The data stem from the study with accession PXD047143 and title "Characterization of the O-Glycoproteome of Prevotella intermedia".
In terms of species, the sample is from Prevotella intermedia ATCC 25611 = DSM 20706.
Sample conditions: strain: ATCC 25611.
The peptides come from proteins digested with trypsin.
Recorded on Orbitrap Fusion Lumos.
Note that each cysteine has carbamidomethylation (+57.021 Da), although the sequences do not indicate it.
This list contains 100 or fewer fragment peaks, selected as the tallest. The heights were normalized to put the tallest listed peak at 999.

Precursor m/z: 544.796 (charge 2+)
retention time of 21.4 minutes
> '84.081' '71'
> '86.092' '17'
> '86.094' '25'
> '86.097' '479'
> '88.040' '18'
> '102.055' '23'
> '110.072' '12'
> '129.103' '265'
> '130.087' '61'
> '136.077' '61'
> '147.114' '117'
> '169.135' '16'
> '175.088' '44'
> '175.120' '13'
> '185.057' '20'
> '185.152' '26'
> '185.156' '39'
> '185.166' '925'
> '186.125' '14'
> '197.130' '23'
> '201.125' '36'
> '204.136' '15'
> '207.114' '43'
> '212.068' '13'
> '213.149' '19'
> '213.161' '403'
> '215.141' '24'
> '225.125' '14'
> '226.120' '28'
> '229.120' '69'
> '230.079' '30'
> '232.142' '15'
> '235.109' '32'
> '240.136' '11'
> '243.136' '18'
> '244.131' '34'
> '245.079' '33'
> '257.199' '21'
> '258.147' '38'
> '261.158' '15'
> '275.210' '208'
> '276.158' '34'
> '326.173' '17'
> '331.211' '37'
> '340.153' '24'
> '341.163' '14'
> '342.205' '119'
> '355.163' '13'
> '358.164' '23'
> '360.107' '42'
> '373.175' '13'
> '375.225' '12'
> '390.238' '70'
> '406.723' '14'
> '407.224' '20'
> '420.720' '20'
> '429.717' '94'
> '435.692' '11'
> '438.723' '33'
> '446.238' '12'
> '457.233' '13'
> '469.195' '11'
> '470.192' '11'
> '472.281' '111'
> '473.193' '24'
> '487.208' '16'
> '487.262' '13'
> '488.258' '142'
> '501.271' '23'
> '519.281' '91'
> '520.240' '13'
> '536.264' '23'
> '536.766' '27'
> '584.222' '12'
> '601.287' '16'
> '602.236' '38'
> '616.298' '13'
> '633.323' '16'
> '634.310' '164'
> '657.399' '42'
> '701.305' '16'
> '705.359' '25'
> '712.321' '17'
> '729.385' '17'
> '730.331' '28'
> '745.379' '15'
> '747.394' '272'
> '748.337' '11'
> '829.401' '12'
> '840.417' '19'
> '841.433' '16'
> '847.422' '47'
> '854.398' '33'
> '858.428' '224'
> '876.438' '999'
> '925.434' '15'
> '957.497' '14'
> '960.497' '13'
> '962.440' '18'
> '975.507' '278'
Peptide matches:
#1 IVELDEDKK: 99%
Matched intensity: 80%
Explained peaks: {"y1": 147.11, "y2": 275.21, "y3": 390.24, "y4": 519.28, "y5": 634.31, "y6": 747.39, "y7": 876.44, "y7++": 438.72, "y8": 975.51, "y8++": 488.26, "b2": 213.16, "b3": 342.21, "y1-H2O": 129.10, "y1-NH3": 130.09, "y2-H2O": 257.20, "y4-H2O": 501.27, "y5-H2O": 616.30, "y6-H2O": 729.39, "y7-H2O": 858.43, "y7-H2O++": 429.72, "y8-H2O": 957.50, "a2": 185.17, "internal VE-CO": 201.13, "internal EL-CO": 215.14, "internal EL-H2O": 225.13, "internal VE": 229.12, "internal EL": 243.14, "internal DK": 244.13, "internal DE": 245.08, "internal ELD-H2O": 340.15, "internal EDK-H2O": 355.16, "internal ELD": 358.16, "internal DED": 360.11, "internal EDK": 373.18, "internal VELD": 457.23, "internal LDED": 473.19, "internal ELDE": 487.21, "immonium K-NH3": 84.08, "immonium L/I": 86.10, "immonium D": 88.04, "immonium E": 102.06}